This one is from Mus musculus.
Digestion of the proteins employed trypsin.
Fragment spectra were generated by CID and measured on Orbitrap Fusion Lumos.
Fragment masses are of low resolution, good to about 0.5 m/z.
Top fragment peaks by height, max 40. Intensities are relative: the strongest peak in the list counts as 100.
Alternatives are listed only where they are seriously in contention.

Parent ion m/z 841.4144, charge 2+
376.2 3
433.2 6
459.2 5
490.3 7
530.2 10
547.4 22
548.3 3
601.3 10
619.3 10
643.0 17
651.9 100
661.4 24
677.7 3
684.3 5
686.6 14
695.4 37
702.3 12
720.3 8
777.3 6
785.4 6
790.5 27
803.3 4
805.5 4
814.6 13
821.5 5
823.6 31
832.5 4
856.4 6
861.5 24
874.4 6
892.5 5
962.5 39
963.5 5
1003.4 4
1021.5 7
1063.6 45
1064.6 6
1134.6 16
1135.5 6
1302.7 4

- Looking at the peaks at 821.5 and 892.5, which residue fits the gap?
  Delta = 71.0; match: alanine (A) (residue mass 71.0).

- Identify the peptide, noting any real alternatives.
  EYSPAATTAENGGGK[TMT6plex]
Probability correct: 99%

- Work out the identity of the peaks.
  376.2 is y1; 433.2 is y2; 459.2 is b4-H2O; 490.3 is y3; 530.2 is b5-H2O; 547.4 is y4; 601.3 is b6-H2O; 619.3 is b6; 643.0 is y12-H2O^2; 651.9 is y12^2; 661.4 is y5; 686.6 is y13-H2O^2; 695.4 is y13^2; 702.3 is b7-H2O; 720.3 is b7; 790.5 is y6; 803.3 is b8-H2O; 821.5 is b8; 832.5 is precursor-H2O^2; 861.5 is y7; 874.4 is b9-H2O; 892.5 is b9; 962.5 is y8; 963.5 is y8 M+1; 1003.4 is b10-H2O; 1021.5 is b10; 1063.6 is y9; 1064.6 is y9 M+1; 1134.6 is y10; 1135.5 is b11; 1302.7 is y12